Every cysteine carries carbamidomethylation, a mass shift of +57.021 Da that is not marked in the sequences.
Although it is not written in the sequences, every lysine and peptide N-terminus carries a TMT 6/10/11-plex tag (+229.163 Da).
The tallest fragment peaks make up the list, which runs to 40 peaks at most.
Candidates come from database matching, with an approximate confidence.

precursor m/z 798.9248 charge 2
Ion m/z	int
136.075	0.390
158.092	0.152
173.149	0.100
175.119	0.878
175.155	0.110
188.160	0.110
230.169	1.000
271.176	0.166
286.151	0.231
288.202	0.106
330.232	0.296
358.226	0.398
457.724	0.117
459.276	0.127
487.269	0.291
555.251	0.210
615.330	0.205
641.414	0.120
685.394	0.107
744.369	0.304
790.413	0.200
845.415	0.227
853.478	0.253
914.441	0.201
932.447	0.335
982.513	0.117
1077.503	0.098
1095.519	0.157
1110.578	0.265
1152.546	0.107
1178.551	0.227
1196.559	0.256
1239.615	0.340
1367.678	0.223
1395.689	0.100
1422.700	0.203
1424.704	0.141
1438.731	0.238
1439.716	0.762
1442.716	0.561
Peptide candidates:
1) QEQETSYTILR | 0.99
Modifications: only the fixed ones
Calculated mass: 1595.8358 Da
Mass error: -0.5 ppm
Explained intensity: 67%
Bond coverage: 10 of 10
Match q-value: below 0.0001
Protein's organism: Homo sapiens
Neutral mass: 1595.835 Da
Order not fixed by the main ion series: none
Assignments:
  136.075 Imm-Y
  158.092 y1-NH3
  175.119 y1
  230.169 tag ion
  271.176 y2-NH3
  288.202 y2
  330.232 a1
  358.226 b1
  459.276 a2
  487.269 b2
  615.330 b3
  744.369 b4
  790.413 p-NH3 2+
  845.415 b5
  853.478 y7
  914.441 b6-H2O
  932.447 b6
  982.513 y8
  1077.503 b7-H2O
  1095.519 b7
  1110.578 y9
  1178.551 b8-H2O
  1196.559 b8
  1239.615 y10

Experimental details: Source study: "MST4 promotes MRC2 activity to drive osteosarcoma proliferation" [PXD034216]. Organism(s): Homo sapiens. Recorded for this sample: strain: SaOS-2; material: osteosarcoma cells; tmt mix: MST4 overexpression and empty vector control, three replicates each. The digestion used trypsin. Recorded with HCD fragmentation (instrument: Orbitrap Fusion).